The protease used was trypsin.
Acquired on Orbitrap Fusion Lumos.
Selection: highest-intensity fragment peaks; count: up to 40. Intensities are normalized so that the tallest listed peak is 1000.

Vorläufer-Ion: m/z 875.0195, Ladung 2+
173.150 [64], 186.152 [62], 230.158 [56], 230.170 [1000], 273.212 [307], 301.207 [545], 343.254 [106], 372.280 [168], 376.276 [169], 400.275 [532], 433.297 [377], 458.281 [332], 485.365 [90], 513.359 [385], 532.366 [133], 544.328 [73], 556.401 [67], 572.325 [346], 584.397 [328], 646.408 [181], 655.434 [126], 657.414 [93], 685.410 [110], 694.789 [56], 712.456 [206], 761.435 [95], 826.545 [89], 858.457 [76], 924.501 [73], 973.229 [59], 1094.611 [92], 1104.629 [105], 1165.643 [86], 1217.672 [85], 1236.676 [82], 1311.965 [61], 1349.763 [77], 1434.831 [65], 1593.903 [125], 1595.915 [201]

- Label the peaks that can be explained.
  376.276 is y1 +K[TMT6plex]; 433.297 is y2 +G; 532.366 is y3 +V; 646.408 is y4 +N; 761.435 is y5 +D; 924.501 is y6 +Y; 1094.611 is y8 +GL; 1165.643 is y9 +A; 1236.676 is y10 +A; 1349.763 is y11 +L; 301.207 is b1 +[TMT6plex]-A; 400.275 is b2 +V; 513.359 is b3 +L; 584.397 is b4 +A; 655.434 is b5 +A; 712.456 is b6 +G; 1217.672 is b10; 273.212 is a1; 372.280 is a2; 485.365 is a3; 556.401 is a4; 230.170 is cleaved tag

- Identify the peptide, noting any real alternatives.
  [TMT6plex]-AVLAAGLYDNVGK[TMT6plex] (0.99)

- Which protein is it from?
  ATP-dependent RNA helicase DHX29 (DHX29, A0A8C0PNU9), residues 1215 to 1227.

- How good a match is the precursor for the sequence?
  The error is +0.4 ppm, given a calculated m/z of 875.0192.

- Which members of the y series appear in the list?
  y1, y2, y3, y4, y5, y6, y8, y9, y10 and y11.

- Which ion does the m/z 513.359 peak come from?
  The ion observed at m/z 513.359 is b3. It represents the first 3 residues (AVL), charge 1+.